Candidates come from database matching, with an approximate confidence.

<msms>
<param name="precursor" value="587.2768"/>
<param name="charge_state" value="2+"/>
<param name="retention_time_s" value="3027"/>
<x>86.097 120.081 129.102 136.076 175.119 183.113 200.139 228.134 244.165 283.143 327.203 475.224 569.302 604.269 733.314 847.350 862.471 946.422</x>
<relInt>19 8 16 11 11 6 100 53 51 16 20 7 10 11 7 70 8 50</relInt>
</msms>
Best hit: NLVNEEGNER (0.99)
Molecular formula: C46H76N16O20; Error: -2.7 ppm; Matched intensity: 73%; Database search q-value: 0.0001; Protein: Iron-sulfur cluster insertion protein ErpA (erpA, Q88QQ5); Position in protein: 23-32; Species: Pseudomonas putida; Order taken from the database: N1-L2, G7-E9
Matched peaks:
- imm(L/I), 86.097
- y1, 175.119
- a2, 200.139
- b2, 228.134
- b3, 327.203
- y4, 475.224
- y5, 604.269
- y6, 733.314
- y7, 847.350
- y8, 946.422

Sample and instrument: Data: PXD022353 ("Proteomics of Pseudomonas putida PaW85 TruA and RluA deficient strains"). In terms of species, the sample is from Pseudomonas putida KT2440. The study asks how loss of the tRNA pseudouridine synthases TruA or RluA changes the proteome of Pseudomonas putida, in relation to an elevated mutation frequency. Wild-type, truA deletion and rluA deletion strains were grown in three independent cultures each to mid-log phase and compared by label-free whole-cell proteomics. Recorded for this sample: strain: PaW85 (KT2440 isogenic); material: whole cells; genotype: truA deletion; medium: M9 glucose + casamino acids; time: mid-log phase. Proteolysis: trypsin. For these measurements the instrument was LTQ Orbitrap XL.